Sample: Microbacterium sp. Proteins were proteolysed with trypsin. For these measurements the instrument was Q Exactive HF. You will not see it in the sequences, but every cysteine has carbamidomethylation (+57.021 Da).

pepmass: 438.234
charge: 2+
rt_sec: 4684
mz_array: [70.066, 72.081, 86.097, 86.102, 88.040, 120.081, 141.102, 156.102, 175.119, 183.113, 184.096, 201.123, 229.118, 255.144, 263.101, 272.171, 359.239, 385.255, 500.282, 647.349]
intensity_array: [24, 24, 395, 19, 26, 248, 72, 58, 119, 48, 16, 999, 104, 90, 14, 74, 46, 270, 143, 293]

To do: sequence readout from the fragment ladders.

For precursor m/z 438.234 and charge 2+: neutral mass 874.453 Da.

The y series goes from the C-terminus, and its starting value is water plus a proton (19.018):
y1 175.119: +156.101 = R
y2 272.171: +97.052 = P
y3 385.255: +113.084 = L/I
y4 500.282: +115.027 = D
y5 647.349: +147.067 = F
Between the last y ion and the whole peptide (MH+): 228.11 = a gap consistent with D + L/I, or E + V, or M + P

Result: [gap 228.11]FDLPR, incomplete where a mass is shown. Read L as L or I.

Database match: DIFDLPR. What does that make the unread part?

- DI: calculated 228.111, observed 228.11
The whole peptide comes to 874.455 Da, against 874.453 measured.

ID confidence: 99%
Matched peaks:
70.066: imm. P
86.097: imm. L/I
88.040: a1+
120.081: imm. F
175.119: y1+
201.123: a2+
229.118: b2+
255.144: y2-NH3+
263.101: int FD
272.171: y2+
385.255: y3+
500.282: y4+
647.349: y5+